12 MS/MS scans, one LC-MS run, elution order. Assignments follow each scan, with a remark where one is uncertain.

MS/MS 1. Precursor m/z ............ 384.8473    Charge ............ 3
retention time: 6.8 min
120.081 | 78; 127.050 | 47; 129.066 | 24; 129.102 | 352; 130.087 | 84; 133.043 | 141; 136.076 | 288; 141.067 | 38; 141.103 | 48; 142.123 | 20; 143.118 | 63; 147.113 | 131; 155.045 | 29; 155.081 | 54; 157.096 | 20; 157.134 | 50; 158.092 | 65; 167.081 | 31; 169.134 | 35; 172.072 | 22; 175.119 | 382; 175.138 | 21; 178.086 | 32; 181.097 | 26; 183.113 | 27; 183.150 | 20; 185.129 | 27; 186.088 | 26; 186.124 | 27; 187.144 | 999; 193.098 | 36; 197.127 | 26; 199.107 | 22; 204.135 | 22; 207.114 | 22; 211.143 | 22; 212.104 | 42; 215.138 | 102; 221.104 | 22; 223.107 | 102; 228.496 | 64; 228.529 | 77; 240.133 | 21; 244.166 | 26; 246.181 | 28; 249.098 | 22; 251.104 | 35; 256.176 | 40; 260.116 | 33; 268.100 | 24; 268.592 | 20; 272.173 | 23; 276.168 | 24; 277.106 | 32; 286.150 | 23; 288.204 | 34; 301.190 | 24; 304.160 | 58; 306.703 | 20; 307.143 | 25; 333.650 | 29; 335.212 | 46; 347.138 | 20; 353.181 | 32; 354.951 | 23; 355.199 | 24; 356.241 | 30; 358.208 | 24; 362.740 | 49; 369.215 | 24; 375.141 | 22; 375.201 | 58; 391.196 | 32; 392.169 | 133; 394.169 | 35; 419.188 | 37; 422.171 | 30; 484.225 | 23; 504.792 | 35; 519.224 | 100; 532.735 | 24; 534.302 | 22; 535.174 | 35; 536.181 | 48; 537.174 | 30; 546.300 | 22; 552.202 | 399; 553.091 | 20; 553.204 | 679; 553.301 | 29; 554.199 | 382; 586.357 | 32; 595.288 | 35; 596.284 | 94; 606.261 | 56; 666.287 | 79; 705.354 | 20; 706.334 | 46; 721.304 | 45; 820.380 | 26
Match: ANFDK(cam)ESER (very weak, 30%); else ANFDKE(cam)SER (very weak, 10%); else anything else (weak, 60%)
Ion assignments, assuming the first:
- imm(F), 120.08
- a2, 158.09
- y1, 175.12
- b2, 186.09
- y2-H2O, 286.15
- y2, 304.16
- y5 2+, 353.18
- y3, 391.20
- y7 2+, 484.23
- y8-NH3 2+, 532.74
- y5, 705.35
- y6, 820.38

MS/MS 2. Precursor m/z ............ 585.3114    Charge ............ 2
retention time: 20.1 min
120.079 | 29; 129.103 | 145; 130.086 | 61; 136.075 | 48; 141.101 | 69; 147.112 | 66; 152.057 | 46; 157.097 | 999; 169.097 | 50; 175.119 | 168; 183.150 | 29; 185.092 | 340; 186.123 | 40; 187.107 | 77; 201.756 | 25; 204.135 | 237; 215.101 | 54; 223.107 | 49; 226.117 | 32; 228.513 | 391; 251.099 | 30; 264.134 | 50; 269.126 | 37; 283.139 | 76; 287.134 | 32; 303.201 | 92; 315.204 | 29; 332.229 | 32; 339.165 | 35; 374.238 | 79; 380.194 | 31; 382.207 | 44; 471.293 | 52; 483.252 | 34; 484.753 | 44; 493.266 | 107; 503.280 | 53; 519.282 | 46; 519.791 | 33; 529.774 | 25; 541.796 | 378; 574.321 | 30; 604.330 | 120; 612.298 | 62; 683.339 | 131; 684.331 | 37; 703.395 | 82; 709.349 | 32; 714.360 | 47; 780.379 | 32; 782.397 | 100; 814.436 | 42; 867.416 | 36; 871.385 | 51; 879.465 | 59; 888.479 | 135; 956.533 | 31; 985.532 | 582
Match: none found

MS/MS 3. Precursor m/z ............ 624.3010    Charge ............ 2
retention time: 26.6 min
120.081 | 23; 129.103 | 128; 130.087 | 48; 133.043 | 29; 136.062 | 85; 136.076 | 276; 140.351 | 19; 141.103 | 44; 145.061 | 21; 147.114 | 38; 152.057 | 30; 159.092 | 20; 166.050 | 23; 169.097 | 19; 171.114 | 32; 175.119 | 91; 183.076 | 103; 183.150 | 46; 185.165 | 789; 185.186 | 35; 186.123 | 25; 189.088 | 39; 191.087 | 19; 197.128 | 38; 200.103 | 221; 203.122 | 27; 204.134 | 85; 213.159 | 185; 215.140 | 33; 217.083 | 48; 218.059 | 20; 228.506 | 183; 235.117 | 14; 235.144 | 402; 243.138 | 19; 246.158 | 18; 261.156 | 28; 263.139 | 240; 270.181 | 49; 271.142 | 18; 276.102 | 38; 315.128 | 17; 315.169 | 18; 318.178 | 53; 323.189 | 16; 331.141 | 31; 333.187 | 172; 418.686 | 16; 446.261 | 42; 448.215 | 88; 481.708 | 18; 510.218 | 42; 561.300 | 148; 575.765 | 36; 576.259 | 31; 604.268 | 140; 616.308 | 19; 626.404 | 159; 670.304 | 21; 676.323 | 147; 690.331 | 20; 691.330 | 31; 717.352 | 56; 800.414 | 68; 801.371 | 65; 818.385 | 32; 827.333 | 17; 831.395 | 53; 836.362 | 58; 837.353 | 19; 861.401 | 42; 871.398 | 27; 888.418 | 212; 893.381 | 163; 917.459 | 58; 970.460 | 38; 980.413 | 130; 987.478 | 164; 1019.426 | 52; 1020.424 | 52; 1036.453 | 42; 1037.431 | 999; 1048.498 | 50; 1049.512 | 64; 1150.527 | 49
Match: AQMVQEDLE(cam)K (weak, 40%); else anything else (weak, 60%)
Ion assignments:
- y1-H2O, 129.10
- y1-NH3, 130.09
- y1, 147.11
- b2-NH3, 183.08
- b2, 200.10
- y2-H2O, 315.17
- b3, 331.14
- y3, 446.26
- y5, 690.33
- y6, 818.39
- y7, 917.46
- y8, 1048.50

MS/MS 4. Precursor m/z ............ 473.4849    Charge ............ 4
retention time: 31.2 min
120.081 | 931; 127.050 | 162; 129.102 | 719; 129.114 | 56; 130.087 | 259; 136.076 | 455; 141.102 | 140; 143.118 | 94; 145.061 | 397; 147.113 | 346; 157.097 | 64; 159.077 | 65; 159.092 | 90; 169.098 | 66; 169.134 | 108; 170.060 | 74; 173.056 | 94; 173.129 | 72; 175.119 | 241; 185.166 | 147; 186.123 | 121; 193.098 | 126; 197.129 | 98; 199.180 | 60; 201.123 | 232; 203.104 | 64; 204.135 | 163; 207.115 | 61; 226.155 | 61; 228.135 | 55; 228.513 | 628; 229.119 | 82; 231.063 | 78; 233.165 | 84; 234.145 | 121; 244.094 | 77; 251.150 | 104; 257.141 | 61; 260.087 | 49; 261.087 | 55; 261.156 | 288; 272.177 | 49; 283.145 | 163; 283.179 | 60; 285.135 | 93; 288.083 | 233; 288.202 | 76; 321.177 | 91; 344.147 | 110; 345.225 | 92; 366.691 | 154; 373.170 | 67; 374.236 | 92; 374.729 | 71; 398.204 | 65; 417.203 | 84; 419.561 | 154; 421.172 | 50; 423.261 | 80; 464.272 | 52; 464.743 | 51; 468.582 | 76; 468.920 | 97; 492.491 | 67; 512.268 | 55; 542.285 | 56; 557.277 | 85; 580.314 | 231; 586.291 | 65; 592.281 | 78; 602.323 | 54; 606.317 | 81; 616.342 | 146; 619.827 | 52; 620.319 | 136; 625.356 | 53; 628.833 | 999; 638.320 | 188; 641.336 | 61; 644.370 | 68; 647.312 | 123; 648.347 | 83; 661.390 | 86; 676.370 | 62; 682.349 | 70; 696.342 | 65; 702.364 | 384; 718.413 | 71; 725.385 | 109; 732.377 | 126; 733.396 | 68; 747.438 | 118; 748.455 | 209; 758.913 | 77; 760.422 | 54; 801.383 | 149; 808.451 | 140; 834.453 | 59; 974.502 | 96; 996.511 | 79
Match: SGDDLFPK(cam)DDKGNAIGGK (weak, 45%); else SGDDLFPKDDK(cam)GNAIGGK (very weak, 15%); else SGDDLFPKD(cam)DKGNAIGGK (very weak, 5%); else SGDDLFPKDD(cam)KGNAIGGK (very weak, 5%); else anything else (very weak, 30%)
Ion assignments, assuming the first:
- imm(F), 120.08
- b2-H2O, 127.05
- y1-H2O, 129.10
- y1-NH3, 130.09
- b2, 145.06
- y1, 147.11
- y2-H2O, 186.12
- y2, 204.14
- internal IGG, 228.14
- b3, 260.09
- y3, 261.16
- internal GDD, 288.08
- internal DDL, 344.15
- y4, 374.24
- internal PK(cam)D, 398.20
- y12 3+, 419.56
- y13 3+, 468.58
- y13 3+ M+1, 468.92
- y6-NH3, 542.29
- y11 2+, 580.31
- y7, 616.34
- y12-H2O 2+, 619.83
- y12-NH3 2+, 620.32
- y12 2+, 628.83
- y13 2+, 702.36
- y14 2+, 758.91
- y10, 974.50

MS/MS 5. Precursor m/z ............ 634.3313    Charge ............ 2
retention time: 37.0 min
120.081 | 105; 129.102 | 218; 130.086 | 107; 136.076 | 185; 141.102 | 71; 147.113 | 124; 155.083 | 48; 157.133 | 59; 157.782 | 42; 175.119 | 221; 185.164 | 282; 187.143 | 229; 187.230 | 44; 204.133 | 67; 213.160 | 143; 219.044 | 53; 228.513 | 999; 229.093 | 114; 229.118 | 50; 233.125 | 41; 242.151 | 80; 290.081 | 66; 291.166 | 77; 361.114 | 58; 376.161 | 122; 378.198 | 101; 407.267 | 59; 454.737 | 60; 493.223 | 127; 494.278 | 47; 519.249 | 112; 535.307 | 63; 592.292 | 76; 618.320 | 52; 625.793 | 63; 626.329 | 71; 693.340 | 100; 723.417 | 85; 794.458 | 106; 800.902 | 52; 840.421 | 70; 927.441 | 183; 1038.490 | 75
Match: no confident match

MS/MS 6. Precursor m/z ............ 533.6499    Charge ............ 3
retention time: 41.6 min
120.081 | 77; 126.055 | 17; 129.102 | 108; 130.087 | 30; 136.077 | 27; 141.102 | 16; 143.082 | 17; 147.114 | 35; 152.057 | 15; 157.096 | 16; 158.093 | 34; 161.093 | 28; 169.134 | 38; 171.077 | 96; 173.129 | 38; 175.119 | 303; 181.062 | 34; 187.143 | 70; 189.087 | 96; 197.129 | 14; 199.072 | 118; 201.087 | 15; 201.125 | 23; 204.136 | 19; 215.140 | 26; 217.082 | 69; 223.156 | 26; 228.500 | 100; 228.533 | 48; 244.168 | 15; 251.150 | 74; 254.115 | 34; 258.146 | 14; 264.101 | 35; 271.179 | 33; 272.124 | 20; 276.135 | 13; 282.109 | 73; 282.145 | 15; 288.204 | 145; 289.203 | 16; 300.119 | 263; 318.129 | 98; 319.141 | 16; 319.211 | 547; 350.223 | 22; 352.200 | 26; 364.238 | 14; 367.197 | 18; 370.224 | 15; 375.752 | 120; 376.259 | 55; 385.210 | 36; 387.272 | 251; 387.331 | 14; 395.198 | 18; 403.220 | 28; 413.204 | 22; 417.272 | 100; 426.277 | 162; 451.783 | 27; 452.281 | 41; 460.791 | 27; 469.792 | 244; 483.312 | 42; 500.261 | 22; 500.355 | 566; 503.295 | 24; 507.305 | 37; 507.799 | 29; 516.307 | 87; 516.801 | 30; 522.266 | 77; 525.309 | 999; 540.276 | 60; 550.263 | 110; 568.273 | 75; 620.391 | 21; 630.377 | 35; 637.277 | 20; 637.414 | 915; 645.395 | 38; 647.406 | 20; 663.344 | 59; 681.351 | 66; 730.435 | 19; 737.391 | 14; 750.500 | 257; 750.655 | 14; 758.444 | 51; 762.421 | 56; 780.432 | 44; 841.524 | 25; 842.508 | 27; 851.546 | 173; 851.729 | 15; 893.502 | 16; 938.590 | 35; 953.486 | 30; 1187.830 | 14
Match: RNVIFQPVAELK(cam)K (very weak, 25%); else RNVIFQPVAE(cam)LKK (very weak, 10%); else anything else (moderate, 65%)
Ion assignments, assuming the first:
- imm(F), 120.08
- y1-H2O, 129.10
- y1-NH3, 130.09
- b2 2+, 136.08
- y1, 147.11
- y3 2+, 223.16
- b3, 370.22
- b4, 483.31
- b5, 630.38
- y5, 645.40
- b6, 758.44
- y7, 841.52

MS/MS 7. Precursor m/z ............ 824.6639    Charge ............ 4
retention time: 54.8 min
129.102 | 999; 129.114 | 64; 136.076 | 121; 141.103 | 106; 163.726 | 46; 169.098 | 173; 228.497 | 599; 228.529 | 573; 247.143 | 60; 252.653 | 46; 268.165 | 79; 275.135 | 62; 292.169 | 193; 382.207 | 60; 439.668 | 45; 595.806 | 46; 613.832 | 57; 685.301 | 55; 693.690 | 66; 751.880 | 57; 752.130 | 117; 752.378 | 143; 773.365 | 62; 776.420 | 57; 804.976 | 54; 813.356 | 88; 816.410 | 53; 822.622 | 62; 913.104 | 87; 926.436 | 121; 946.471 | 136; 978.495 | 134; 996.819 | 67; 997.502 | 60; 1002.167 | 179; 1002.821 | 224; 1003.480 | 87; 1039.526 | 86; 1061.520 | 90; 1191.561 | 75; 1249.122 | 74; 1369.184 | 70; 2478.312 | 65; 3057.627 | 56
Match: YKPAVNQIEC(cam)HPYLTQEK(cam)LIQYC(cam)QSK (very weak, 25%); else YKPAVNQIEC(cam)HPYLTQE(cam)KLIQYC(cam)QSK (very weak, 10%); else anything else (moderate, 65%)
Ion assignments, assuming the first:
- y1-H2O, 129.10
- imm(Y), 136.08
- internal PAV, 268.17
- b2-NH3, 275.14
- b2, 292.17
- internal PAVN, 382.21
- y5, 685.30
- y6, 813.36
- y21 3+, 913.10
- y7, 926.44
- y15 2+, 978.50
- y24 3+, 1002.17
- y8, 1039.53
- y18 2+, 1191.56
- y21 2+, 1369.18

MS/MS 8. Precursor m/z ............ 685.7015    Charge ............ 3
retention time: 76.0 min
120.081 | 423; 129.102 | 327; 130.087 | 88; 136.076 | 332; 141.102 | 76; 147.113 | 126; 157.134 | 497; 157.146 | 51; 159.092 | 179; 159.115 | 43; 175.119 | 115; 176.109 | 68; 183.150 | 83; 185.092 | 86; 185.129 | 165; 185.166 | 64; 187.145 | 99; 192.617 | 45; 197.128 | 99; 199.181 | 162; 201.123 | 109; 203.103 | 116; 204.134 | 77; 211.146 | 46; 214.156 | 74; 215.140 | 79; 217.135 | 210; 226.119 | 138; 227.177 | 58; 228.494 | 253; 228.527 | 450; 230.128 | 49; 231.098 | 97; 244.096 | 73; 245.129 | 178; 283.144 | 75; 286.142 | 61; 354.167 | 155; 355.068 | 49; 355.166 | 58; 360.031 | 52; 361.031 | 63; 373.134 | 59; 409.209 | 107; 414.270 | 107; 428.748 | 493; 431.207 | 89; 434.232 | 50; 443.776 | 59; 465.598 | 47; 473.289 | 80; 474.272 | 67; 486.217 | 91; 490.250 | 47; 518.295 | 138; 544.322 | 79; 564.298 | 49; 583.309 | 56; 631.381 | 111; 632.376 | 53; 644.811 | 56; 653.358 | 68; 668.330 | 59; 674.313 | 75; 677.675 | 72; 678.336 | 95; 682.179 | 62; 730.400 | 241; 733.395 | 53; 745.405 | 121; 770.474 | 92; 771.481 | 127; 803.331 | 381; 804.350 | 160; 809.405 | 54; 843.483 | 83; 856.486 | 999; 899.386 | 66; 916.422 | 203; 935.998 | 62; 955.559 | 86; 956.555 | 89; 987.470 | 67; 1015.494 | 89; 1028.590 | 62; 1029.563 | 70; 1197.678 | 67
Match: ALPFWNEEIVPQIK(cam)EGK (weak, 55%); else ALPFWNEEIVPQIKE(cam)GK (very weak, 20%); else anything else (very weak, 25%)
Ion assignments, assuming the first:
- imm(F), 120.08
- y1-H2O, 129.10
- y1-NH3, 130.09
- y1, 147.11
- a2, 157.13
- imm(W), 159.09
- b2, 185.13
- y2, 204.13
- internal NEE, 373.13
- y7 2+, 428.75
- internal PFW, 431.21
- internal NEEI, 486.22
- y4, 518.30
- y5, 631.38
- internal PQIK(cam)E, 653.36
- internal PFWNEE, 803.33
- y7, 856.49
- y15 2+, 936.00
- y8, 955.56
- y8 M+1, 956.56
- b8, 987.47
- y10, 1197.68

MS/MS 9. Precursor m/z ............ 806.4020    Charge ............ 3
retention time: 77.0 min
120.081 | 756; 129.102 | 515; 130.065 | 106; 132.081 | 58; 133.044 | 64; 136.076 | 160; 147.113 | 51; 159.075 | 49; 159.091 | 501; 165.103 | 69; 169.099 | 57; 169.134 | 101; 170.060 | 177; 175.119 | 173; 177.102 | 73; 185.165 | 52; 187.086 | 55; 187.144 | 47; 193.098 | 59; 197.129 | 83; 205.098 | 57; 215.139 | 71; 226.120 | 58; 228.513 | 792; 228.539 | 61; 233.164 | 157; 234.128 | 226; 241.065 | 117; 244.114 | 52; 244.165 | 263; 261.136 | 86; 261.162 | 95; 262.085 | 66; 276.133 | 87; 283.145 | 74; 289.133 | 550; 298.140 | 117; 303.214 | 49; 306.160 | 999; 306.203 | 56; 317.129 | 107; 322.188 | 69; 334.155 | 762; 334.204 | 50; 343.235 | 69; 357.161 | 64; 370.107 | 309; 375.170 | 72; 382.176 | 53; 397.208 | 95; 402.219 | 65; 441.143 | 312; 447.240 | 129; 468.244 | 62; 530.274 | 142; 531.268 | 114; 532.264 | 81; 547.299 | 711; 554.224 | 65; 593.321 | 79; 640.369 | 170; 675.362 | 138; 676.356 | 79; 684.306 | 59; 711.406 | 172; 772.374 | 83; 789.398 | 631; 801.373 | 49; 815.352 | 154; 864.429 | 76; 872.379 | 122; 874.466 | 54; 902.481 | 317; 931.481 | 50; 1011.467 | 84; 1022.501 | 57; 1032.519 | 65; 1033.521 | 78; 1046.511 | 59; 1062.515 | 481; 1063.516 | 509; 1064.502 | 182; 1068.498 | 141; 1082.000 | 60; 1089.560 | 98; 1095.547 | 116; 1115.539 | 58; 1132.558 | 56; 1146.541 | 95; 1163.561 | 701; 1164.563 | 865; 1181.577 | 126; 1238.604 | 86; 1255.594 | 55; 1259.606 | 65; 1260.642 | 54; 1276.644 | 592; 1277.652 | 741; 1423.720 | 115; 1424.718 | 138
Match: LNDGHFM(cam)PVLGFGTYAPAEVPK (moderate, 65%); else anything else (very weak, 35%)
Ion assignments:
- imm(F), 120.08
- y1-H2O, 129.10
- imm(Y), 136.08
- y1, 147.11
- y2, 244.17
- internal PAE, 298.14
- y3, 343.24
- b4-H2O, 382.18
- internal PAEV, 397.21
- internal FM(cam)PV, 532.26
- y6, 640.37
- y13 2+, 675.36
- b6, 684.31
- y7, 711.41
- b14 2+, 772.37
- b7, 872.38
- y8, 874.47
- b9, 1068.50
- y20 2+, 1095.55
- b10-H2O, 1163.56
- b10-NH3, 1164.56
- b10, 1181.58
- b11, 1238.60

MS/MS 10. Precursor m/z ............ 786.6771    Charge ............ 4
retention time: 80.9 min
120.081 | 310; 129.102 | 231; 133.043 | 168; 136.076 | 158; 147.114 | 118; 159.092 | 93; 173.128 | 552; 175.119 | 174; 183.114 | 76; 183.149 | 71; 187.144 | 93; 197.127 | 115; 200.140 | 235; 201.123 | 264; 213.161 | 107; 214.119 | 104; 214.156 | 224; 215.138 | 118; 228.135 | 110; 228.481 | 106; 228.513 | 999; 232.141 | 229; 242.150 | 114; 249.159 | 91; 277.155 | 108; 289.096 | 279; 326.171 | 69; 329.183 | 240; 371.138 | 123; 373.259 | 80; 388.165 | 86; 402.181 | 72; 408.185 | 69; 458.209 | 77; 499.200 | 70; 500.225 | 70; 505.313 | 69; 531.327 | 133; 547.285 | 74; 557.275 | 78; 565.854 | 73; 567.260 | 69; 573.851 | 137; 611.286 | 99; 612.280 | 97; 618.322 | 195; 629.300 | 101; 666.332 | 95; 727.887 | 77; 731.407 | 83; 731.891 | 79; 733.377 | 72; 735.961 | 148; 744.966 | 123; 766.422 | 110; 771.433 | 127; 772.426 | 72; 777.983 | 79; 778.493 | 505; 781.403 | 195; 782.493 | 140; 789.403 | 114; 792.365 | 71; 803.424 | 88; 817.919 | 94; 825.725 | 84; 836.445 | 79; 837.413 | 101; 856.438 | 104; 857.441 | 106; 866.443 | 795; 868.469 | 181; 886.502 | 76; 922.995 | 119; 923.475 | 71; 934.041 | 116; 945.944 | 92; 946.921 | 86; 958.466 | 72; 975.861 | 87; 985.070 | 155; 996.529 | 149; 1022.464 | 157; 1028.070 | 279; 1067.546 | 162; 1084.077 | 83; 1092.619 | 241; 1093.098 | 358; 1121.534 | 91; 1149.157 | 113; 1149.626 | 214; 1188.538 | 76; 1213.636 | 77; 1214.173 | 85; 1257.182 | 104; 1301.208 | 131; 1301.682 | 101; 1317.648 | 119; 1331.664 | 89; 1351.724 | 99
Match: TVQLTSSELESTLETLKAENQPIRDVLK isolated at M+1 (moderate, 65%); else anything else (very weak, 35%)
Ion assignments:
- y1-H2O, 129.10
- y1, 147.11
- a2, 173.13
- b2-H2O, 183.11
- b2, 201.12
- b3, 329.18
- y20 3+, 766.42
- y16 2+, 934.04
- y18 2+, 1028.07
- y19-NH3 2+, 1084.08
- y19 2+, 1092.62
- y20 2+, 1149.16
- y22 2+, 1257.18

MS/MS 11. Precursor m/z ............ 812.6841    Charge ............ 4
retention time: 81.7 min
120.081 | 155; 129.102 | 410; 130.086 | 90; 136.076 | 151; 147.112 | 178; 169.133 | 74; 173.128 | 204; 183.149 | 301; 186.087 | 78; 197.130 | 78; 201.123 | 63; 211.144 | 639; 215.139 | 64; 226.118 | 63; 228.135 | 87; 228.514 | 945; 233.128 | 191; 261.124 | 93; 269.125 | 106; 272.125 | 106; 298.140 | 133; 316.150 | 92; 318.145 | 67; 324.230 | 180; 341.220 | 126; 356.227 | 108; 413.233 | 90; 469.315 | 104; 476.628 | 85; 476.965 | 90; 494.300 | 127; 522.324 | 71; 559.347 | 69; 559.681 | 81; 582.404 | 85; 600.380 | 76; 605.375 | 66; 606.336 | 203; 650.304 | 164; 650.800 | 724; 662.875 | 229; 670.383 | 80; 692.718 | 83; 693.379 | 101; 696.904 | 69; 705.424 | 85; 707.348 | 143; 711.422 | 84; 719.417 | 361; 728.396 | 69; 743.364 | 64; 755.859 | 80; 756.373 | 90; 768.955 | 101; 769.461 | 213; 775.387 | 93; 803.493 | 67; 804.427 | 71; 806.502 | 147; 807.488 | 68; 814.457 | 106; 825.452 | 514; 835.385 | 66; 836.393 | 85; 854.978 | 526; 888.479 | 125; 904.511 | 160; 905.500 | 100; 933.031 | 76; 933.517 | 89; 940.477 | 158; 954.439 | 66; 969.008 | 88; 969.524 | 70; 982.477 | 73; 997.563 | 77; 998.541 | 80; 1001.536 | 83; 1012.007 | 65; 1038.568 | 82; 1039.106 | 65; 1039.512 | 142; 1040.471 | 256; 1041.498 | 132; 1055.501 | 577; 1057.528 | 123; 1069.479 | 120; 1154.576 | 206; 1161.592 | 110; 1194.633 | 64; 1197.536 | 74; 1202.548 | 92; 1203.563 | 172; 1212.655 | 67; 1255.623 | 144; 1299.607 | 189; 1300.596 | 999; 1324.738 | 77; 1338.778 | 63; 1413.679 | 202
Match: KNIILEEGK(cam)EILVGDVGQTVDDPYATFVK (very weak, 35%); else KNIILE(cam)EGKEILVGDVGQTVDDPYATFVK (very weak, 15%); else KNIILEE(cam)GKEILVGDVGQTVDDPYATFVK (very weak, 15%); else KNIILEEGKE(cam)ILVGDVGQTVDDPYATFVK (very weak, 15%); else anything else (very weak, 20%)
Ion assignments, assuming the first:
- imm(F), 120.08
- y1-H2O, 129.10
- y1-NH3, 130.09
- imm(Y), 136.08
- y1, 147.11
- y3 2+, 197.13
- b2-NH3, 226.12
- internal VGD, 272.13
- internal TVD-H2O, 298.14
- internal TVD, 316.15
- internal NII, 341.22
- b3, 356.23
- y7 2+, 413.23
- b4, 469.32
- y4, 494.30
- b5, 582.40
- b10 2+, 606.34
- b11 2+, 662.88
- b12 2+, 719.42
- y6, 728.40
- b13 2+, 768.96
- y7, 825.45
- b15 2+, 854.98
- b16 2+, 904.51
- b17 2+, 933.03
- y8, 940.48
- b27 3+, 1001.54
- b19-H2O 2+, 1038.57
- y9, 1055.50
- y10, 1154.58
- b10-NH3, 1194.63
- y11, 1255.62
- b11, 1324.74

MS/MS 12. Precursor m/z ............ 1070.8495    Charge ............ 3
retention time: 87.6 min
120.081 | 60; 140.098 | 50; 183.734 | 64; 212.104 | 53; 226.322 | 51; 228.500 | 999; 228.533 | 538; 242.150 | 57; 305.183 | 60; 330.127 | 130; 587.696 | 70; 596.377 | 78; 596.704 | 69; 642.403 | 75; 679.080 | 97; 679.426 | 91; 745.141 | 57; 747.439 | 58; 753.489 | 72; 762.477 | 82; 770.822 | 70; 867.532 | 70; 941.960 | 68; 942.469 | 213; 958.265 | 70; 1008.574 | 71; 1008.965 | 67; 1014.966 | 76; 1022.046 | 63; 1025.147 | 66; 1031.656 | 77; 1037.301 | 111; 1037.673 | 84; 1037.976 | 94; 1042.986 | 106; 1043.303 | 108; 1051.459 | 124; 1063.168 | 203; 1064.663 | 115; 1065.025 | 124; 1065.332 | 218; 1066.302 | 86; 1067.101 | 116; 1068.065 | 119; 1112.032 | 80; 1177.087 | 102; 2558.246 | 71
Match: DDVAQTDLLQIDPNFGSKEDFDSLLQ(deam)SAK (weak, 40%); else DDVAQTDLLQIDPN(deam)FGSKEDFDSLLQSAK (very weak, 15%); else anything else (weak, 45%)
Ion assignments, assuming the first:
- imm(F), 120.08
- y3, 305.18
- b3, 330.13
- y7, 747.44
- y17 2+, 942.47
- y20-NH3 2+, 1112.03
- y21 2+, 1177.09

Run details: Species sampled: Homo sapiens. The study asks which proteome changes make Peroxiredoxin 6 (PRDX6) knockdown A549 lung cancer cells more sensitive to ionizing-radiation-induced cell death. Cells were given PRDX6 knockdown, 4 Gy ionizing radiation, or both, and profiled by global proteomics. Conditions of this sample: strain: A549; material: cells. Proteolytic enzyme: trypsin. Mass spectrometer: Orbitrap Exploris 480. Fragmentation method: HCD.